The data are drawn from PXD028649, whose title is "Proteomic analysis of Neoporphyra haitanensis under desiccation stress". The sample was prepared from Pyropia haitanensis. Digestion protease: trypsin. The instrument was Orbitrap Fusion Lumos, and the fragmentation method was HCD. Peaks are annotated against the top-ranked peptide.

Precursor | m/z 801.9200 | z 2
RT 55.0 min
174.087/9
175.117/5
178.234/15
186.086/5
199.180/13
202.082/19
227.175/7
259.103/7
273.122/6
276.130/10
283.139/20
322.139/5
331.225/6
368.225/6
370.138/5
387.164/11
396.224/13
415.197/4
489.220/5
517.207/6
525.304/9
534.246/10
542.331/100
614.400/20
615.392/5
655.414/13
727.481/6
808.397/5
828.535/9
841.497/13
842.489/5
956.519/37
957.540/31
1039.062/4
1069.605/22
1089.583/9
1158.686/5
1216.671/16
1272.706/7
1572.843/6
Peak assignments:
542.33: y5
655.41: y6
841.50: y7
956.52: y8
1069.61: y9
1216.67: y10
202.08: b2
259.10: b3
387.16: b4
525.30: y5-NH3
370.14: b4-NH3
517.21: b5-NH3
174.09: a2
186.09: int(GQ)
283.14: int(PNA)
396.22: int(IPNA)
415.20: int(IDW)
Candidates:
1. NSGQFIDWIPNAIK [0.99]
Calculated mass: 1601.8202 Da
Matched intensity: 61%
Bonds covered: 8 of 13
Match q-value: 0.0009
Order not fixed by the main ion series: N1-S2, P10-K14